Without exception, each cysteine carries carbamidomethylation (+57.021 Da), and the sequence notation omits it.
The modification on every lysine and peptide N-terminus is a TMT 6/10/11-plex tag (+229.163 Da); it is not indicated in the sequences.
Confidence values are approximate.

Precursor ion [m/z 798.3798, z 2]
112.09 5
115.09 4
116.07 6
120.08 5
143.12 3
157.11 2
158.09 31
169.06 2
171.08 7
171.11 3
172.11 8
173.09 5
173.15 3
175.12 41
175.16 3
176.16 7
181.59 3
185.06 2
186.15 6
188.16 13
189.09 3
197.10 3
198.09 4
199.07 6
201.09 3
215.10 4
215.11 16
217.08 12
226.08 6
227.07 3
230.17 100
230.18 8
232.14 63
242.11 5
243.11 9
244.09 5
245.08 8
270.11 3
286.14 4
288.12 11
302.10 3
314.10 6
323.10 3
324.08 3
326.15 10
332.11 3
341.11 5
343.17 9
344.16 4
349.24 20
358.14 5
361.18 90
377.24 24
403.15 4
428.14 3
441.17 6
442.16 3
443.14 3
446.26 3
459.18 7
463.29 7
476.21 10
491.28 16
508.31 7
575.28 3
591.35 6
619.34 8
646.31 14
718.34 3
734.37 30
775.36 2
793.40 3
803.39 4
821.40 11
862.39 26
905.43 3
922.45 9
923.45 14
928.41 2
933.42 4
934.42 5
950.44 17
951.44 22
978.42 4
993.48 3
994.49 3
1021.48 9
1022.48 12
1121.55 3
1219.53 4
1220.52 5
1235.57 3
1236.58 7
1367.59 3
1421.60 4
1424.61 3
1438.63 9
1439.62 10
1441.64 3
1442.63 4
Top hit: FNQDSEAVDEGR [99%]
Modifications: only the fixed ones
Elemental formula: C63[13C]4H103N18[15N]O26
Share of listed intensity explained: 73%
Cleavages seen: 11 of 11
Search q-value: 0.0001
Precursor neutral mass: 1594.745 Da
Residues whose order the peaks leave open: none
Peak labels: R-NH3 immonium = 112.09 | F immonium = 120.08 | int AV-CO = 143.12 | y1-H2O = 157.11 | y1-NH3 = 158.09 | int AV = 171.11 | int EA-CO = 173.09 | y1 = 175.12 | int SE-CO = 189.09 | int SE-H2O = 199.07 | int EA = 201.09 | int VD = 215.10 | y2-NH3 = 215.11 | int SE = 217.08 | int DE-H2O = 227.07 | cleaved tag = 230.17 | y2 = 232.14 | int NQ = 243.11 | int QD = 244.09 | int DE = 245.08 | int SEA-H2O = 270.11 | int AVD = 286.14 | int SEA = 288.12 | int DEG = 302.10 | int DSE-H2O = 314.10 | int DSE = 332.11 | y3-H2O = 343.17 | y3-NH3 = 344.16 | a1 = 349.24 | int NQD = 358.14 | y3 = 361.18 | b1 = 377.24 | int DSEA = 403.15 | y4-NH3 = 459.18 | a2 = 463.29 | y4 = 476.21 | b2 = 491.28 | y5 = 575.28 | a3 = 591.35 | b3 = 619.34 | y6 = 646.31 | b4 = 734.37 | y7 = 775.36 | a5 = 793.40 | b5-H2O = 803.39 | b5 = 821.40 | y8 = 862.39 | a6 = 922.45 | b6 = 950.44 | a7 = 993.48 | a7 13C = 994.49 | b7 = 1021.48 | b9 = 1235.57

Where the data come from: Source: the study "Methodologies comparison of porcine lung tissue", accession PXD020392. The analysed material came from Sus scrofa domesticus. Experimental condition: material: lung tissue; tmt mix: control and hydrogen sulfide inhalation lung samples; fraction: fraction 4. Proteins were digested with trypsin. The instrument was Orbitrap Fusion Lumos, and the fragmentation method was HCD.